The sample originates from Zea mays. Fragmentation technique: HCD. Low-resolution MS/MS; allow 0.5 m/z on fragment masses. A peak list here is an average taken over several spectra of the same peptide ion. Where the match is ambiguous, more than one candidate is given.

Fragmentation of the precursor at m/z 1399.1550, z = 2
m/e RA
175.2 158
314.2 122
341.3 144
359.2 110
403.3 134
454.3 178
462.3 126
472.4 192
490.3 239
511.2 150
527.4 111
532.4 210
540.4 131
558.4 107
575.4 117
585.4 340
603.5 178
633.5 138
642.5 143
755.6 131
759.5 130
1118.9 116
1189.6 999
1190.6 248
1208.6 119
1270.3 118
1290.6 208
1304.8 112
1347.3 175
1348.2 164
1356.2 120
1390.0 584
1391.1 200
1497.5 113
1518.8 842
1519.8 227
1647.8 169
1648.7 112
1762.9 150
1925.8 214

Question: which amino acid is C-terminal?
Arginine, i.e. R.

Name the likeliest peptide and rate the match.
TGMSLIIGVYDEPMTPGQC[+57.0215]NMVVER
Estimated probability: 99%

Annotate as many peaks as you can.
1189.6 = y10, 1518.8 = y13, 1390.0 = precursor-H2O(2+), 585.4 = b6-H2O, 1190.6 = y10 isotope, 490.3 = b5, 1519.8 = y13 isotope, 1925.8 = y16, 1290.6 = y11, 472.4 = b5-H2O, 603.5 = b6, 1647.8 = y14, 175.2 = y1, 1762.9 = y15 or b17, 633.5 = y5, 403.3 = y3, 755.6 = b8-H2O, 462.3 = a5, 575.4 = a6, 1648.7 = y14 isotope, 359.2 = b4-H2O

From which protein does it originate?
Profilin-4 (PRO4, O22655), residues 97 to 121.

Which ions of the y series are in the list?
y1, y3, y5, y10, y11, y13, y14 and y16.